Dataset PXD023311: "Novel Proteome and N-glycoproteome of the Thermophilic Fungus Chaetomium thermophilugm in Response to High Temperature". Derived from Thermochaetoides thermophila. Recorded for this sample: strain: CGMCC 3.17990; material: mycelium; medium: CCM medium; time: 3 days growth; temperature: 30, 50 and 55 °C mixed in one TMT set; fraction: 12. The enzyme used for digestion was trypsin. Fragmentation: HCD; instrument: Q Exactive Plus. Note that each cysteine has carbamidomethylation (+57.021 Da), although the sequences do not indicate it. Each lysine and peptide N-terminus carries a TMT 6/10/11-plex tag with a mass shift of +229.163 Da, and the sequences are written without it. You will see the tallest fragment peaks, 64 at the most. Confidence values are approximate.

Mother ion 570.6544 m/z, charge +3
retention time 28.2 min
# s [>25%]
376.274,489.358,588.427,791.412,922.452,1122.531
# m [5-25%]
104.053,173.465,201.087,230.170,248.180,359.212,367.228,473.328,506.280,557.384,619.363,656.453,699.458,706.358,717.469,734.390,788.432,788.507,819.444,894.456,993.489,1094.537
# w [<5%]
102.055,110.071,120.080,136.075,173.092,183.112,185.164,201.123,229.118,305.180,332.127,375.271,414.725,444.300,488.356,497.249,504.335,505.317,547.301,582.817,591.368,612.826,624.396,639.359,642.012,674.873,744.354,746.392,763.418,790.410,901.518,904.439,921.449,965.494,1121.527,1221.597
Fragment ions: y1 (376.274) | y2 (489.358) | y3 (588.427) | y4 (717.469) | y5 (788.507) | b1 (359.212) | b2 (506.280) | b3 (619.363) | b4 (734.390) | b5 (791.412) | b6 (922.452) | b7 (993.489) | b8 (1122.531) | b9 (1221.597) | y4-H2O (699.458) | b6-H2O (904.439) | a3 (591.368) | a5 (763.418) | a6 (894.456) | a7 (965.494) | a8 (1094.537) | int AE-CO (173.092) | int AE (201.087) | int IN[+0.9840]-CO (201.123) | int IN[+0.9840] (229.118) | int MAE (332.127) | immonium E (102.055) | immonium M (104.053) | immonium F (120.080) | whole tag (230.170)
Hits:
#1 EFIN[+0.9840]GMAEVIK 0.99
PTMs: deamidation on N4 | Formula: C72[13C]8H130N14[15N]2O22S | Precursor error: -3.6 ppm | Matched intensity: 82% | Cleavages seen: 10 of 10 | Taxon: Chaetomium thermophilum | Measured neutral mass: 1708.941 Da